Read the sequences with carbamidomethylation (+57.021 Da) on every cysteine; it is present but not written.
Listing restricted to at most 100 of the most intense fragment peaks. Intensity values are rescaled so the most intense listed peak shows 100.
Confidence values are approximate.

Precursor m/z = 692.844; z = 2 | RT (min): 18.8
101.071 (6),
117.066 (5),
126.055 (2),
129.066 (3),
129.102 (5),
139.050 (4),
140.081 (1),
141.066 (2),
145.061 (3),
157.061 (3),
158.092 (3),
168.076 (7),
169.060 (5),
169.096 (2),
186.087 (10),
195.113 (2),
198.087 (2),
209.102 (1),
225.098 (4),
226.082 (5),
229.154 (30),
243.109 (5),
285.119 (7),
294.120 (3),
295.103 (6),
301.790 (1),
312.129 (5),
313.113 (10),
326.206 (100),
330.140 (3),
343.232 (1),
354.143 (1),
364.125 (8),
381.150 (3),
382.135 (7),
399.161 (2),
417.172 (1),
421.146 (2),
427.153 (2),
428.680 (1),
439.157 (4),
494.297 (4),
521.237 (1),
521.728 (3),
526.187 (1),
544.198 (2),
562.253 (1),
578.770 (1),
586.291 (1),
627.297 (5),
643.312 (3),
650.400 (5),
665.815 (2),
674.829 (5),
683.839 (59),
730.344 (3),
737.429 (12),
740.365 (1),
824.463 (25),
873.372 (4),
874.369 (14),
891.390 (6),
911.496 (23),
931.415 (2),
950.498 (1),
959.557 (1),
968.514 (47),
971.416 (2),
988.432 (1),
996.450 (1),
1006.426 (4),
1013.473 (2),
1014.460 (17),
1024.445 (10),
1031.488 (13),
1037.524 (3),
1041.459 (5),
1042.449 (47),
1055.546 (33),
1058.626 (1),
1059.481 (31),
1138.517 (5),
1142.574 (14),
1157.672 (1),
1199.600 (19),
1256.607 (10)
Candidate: QGGSSGSSSRPAPPL
Match confidence: 99%
Next best: none found
Molecular formula: C56H93N19O22; Calculated mass: 1383.6743 Da; Share of listed intensity explained: 79%; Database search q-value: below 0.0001; From protein: E2 ubiquitin-conjugating enzyme (SMACR_01081, A0A8S8ZKF3); Location: 194-208; Precursor neutral mass: 1383.673 Da; Residues the ladder does not order: Q1-G2, P11-A12
Peaks accounted for:
ion	m/z
y3+	326.206
prec-H2O++	683.839
y10+	968.514
b12-NH3+	1042.449
y11+	1055.546
b12+	1059.481
y2+	229.154
y8+	824.463
y9+	911.496
y13+	1199.600
y12+	1142.574
b10-NH3+	874.369
a12+	1031.488
y7+	737.429
b2+	186.087
b4-NH3+	313.113
b2-H2O+	168.076
b10+	891.390
a1+	101.071
b3-NH3+	226.082
b4-H2O+	312.129
b14++	627.297
b3+	243.109
int. GS-CO	117.066
b2-NH3+	169.060
y6+	650.400
b13-H2O+	1138.517
b10-H2O+	873.372
y5+	494.297
b3-H2O+	225.098
b4+	330.140
a2+	158.092
b12-NH3++	521.728
int. GS	145.061
b5-H2O+	399.161
int. PP	195.113
b11-NH3+	971.416
b7-NH3+	544.198
int. PA	169.096
b12-H2O++	521.237
b13++	578.770
y10-H2O+	950.498
b5+	417.172

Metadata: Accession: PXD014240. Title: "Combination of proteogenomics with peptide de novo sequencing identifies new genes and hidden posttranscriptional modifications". The biological source of the sample is Sordaria macrospora. Proteins were subjected to digestion with trypsin.